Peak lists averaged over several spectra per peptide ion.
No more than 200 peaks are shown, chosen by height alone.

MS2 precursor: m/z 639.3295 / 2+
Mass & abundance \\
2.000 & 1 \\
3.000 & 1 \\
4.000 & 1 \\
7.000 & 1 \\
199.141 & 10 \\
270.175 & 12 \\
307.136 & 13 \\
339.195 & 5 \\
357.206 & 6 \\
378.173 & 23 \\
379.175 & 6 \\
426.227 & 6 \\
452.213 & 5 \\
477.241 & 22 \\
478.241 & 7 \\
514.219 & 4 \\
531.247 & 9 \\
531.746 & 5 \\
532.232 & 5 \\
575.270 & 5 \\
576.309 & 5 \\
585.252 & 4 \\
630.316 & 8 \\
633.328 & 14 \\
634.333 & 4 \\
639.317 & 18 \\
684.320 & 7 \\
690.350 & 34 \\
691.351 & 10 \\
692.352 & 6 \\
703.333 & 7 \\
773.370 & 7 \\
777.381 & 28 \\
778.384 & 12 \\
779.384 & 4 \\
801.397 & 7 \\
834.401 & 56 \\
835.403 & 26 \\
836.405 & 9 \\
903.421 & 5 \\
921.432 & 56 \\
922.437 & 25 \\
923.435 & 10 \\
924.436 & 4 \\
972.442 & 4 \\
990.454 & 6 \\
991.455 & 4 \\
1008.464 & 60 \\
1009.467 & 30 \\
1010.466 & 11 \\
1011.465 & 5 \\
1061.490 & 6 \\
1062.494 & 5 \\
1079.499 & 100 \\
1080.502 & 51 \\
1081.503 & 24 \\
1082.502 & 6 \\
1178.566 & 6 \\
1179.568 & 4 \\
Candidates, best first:
1. VVASSGSGGVVAC[+57.0215]K 99%
Modifications: carbamidomethylation on C13; Explained intensity: 95%; Backbone bonds with an ion: 12 of 13
Labelled peaks: 199.14 = b2, 270.18 = b3, 307.14 = y2, 339.20 = b4-H2O, 357.21 = b4, 378.17 = y3, 379.18 = y3 M+1, 426.23 = b5-H2O, 452.21 = y10-H2O²⁺, 477.24 = y4, 478.24 = y4 M+1, 531.25 = y12-H2O²⁺, 531.75 = y12-H2O²⁺ M+1, 576.31 = y5, 630.32 = p-H2O²⁺, 633.33 = y6, 634.33 = y6 M+1, 639.32 = p²⁺, 684.32 = b9-H2O, 690.35 = y7, 691.35 = y7 M+1, 692.35 = y7 M+2, 777.38 = y8, 778.38 = y8 M+1, 779.38 = y8 M+2, 801.40 = b10, 834.40 = y9, 835.40 = y9 M+1, 836.41 = y9 M+2, 903.42 = y10-H2O, 921.43 = y10, 922.44 = y10 M+1, 923.44 = y10 M+2, 924.44 = y10 M+3, 990.45 = y11-H2O, 991.46 = y11-H2O M+1, 1008.46 = y11, 1009.47 = y11 M+1, 1010.47 = y11 M+2, 1011.47 = y11 M+3, 1061.49 = y12-H2O, 1062.49 = y12-H2O M+1, 1079.50 = y12, 1080.50 = y12 M+1, 1081.50 = y12 M+2, 1082.50 = y12 M+3, 1178.57 = y13, 1179.57 = y13 M+1

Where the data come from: The sample derives from Zea mays. Fragment ions were generated by CID.